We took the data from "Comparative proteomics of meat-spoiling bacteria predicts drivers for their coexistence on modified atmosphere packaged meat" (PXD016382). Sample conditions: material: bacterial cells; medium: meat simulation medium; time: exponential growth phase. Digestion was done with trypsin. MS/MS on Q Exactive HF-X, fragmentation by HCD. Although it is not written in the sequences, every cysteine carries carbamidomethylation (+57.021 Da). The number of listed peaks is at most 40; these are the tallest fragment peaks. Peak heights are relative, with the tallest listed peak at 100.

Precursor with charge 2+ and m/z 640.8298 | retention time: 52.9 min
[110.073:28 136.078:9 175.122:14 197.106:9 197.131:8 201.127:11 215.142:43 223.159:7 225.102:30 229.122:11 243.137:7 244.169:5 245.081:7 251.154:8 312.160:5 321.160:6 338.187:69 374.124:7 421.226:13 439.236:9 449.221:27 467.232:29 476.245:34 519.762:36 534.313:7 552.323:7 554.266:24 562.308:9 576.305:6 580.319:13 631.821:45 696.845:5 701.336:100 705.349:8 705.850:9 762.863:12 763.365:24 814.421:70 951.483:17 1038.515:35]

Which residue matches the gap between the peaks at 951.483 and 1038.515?
The difference is 87.032, which corresponds to serine (S), residue mass 87.032.

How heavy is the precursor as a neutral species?
1279.645 Da, calculated as (m/z − 1.00728) × 2.

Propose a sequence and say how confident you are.
  EISHIFSEYR	confident

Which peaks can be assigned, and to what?
ion	m/z
y1	175.122
y2	338.187
y4	554.266
y5	701.336
y7	951.483
y7++	476.245
y8	1038.515
y8++	519.762
y9++	576.305
b2	243.137
b4	467.232
b5	580.319
b7	814.421
y2-NH3	321.160
b3-H2O	312.160
b4-H2O	449.221
b5-H2O	562.308
a2	215.142
a4	439.236
a5	552.323
precursor-H2O++	631.821
internal SH-CO	197.106
internal IS	201.127
internal HI-CO	223.159
internal SH	225.102
internal HI	251.154
immonium H	110.073
immonium Y	136.078

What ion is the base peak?
That peak, m/z 701.336, is y5: the last 5 residues (FSEYR), charge 1+.

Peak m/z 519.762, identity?
You are looking at y8++ at m/z 519.762, which corresponds to the last 8 residues (SHIFSEYR), charge 2+.

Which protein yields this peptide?
Formate acetyltransferase (pflB, A0A2X0QM41, Brochothrix thermosphacta), residues 138 to 147 (not unique: other genes encoding it, 1).

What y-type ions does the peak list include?
y1, y2, y4, y5, y7, y8 and y9.